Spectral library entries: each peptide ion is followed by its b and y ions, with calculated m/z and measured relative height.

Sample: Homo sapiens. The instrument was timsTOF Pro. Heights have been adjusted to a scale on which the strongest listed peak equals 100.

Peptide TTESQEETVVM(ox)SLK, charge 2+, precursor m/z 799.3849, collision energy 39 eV
332.145 = 76 b(3); 347.229 = 67 y(3); 593.333 = 61 y(5); 676.278 = 54 b(6)
692.401 = 41 y(6); 793.449 = 100 y(7); 922.491 = 88 y(8); 1051.534 = 46 y(9)
1179.593 = 57 y(10); 1266.625 = 27 y(11)

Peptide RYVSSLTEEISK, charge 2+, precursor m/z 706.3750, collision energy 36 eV
347.229 = 100 y(3); 419.240 = 45 b(3); 476.271 = 35 y(4); 593.304 = 47 b(5)
706.362 = 14 y(6); 706.388 = 71 b(6); 807.436 = 33 b(7); 936.479 = 36 b(8)
993.510 = 19 y(9); 1065.521 = 74 b(9); 1092.578 = 48 y(10); 1178.605 = 33 b(10)
1265.637 = 21 b(11)

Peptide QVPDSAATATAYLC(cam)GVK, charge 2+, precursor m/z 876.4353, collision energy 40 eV
228.134 = 100 b(2); 325.187 = 31 b(3); 463.233 = 51 y(4); 527.246 = 40 b(5)
576.317 = 44 y(5); 598.283 = 61 b(6); 669.320 = 31 b(7); 739.381 = 47 y(6)
810.418 = 25 y(7); 841.405 = 41 b(9); 911.466 = 39 y(8); 942.453 = 71 b(10)
982.503 = 83 y(9); 1083.550 = 12 y(10); 1154.587 = 42 y(11); 1225.625 = 72 y(12)
1506.689 = 17 b(15); 1524.736 = 48 y(15)

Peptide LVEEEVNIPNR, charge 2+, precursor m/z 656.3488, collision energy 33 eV
342.202 = 50 b(3); 386.215 = 63 y(3); 471.245 = 100 b(4); 499.299 = 40 y(4)
600.288 = 45 b(5); 613.342 = 38 y(5); 699.356 = 38 b(6); 712.410 = 97 y(6)
813.399 = 31 b(7); 841.453 = 58 y(7); 926.483 = 16 b(8); 970.495 = 74 y(8)
1099.538 = 31 y(9); 1198.606 = 33 y(10)

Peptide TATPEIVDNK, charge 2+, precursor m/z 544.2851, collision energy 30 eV
261.156 = 31 y(2); 274.140 = 14 b(3); 376.183 = 20 y(3); 475.251 = 20 y(4)
588.335 = 54 y(5); 712.388 = 4 b(7); 717.378 = 13 y(6); 814.430 = 100 y(7)
915.478 = 12 y(8); 986.515 = 9 y(9)

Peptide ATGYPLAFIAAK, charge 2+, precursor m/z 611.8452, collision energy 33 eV
289.187 = 18 y(3); 402.271 = 48 y(4); 549.340 = 16 y(5); 620.377 = 21 y(6)
674.351 = 6 b(7); 733.461 = 25 y(7); 830.513 = 100 y(8); 993.577 = 29 y(9)
1050.598 = 9 y(10)

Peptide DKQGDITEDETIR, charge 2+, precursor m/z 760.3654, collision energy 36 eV
518.293 = 56 y(4); 544.236 = 77 b(5); 633.320 = 64 y(5); 657.320 = 31 b(6)
863.411 = 86 y(7); 976.495 = 100 y(8); 1148.543 = 97 y(10); 1276.602 = 72 y(11)

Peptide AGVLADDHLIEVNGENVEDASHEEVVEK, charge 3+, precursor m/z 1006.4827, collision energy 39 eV
375.224 = 47 y(3); 732.377 = 76 y(6); 779.368 = 28 b(8); 869.436 = 75 y(7)
1005.536 = 19 b(10); 1006.956 = 65 y(18)^2; 1027.505 = 100 y(9); 1142.532 = 47 y(10)
1143.535 = 11 b(22)^2; 1533.754 = 20 b(15)

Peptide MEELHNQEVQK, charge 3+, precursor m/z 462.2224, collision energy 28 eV
261.090 = 77 b(2); 275.171 = 33 y(2); 373.196 = 100 y(6)^2; 390.133 = 40 b(3)
498.267 = 58 y(8)^2; 562.788 = 52 y(9)^2; 627.310 = 96 y(10)^2; 631.341 = 83 y(5)
640.276 = 43 b(5); 745.384 = 54 y(6); 882.377 = 65 b(7); 882.443 = 39 y(7)
1011.420 = 48 b(8)

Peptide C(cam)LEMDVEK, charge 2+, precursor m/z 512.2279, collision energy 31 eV
274.122 = 64 b(2); 276.155 = 67 y(2); 375.224 = 88 y(3); 403.165 = 78 b(3)
490.251 = 100 y(4); 621.291 = 35 y(5); 750.334 = 83 y(6); 863.418 = 47 y(7)

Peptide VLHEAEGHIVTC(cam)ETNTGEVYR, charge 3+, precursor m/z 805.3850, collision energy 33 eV
350.219 = 47 b(3); 437.214 = 95 b(8)^2; 493.756 = 61 b(9)^2; 543.291 = 74 b(10)^2
623.315 = 31 y(5); 665.291 = 100 y(11)^2; 679.341 = 30 b(6); 724.362 = 99 y(6)
788.875 = 91 b(14)^2; 838.405 = 42 y(7); 845.896 = 49 b(15)^2; 939.453 = 51 y(8)
1068.496 = 57 y(9); 1085.574 = 29 b(10); 1101.498 = 36 y(19)^2; 1228.526 = 36 y(10)
1329.574 = 29 y(11); 1346.652 = 55 b(12)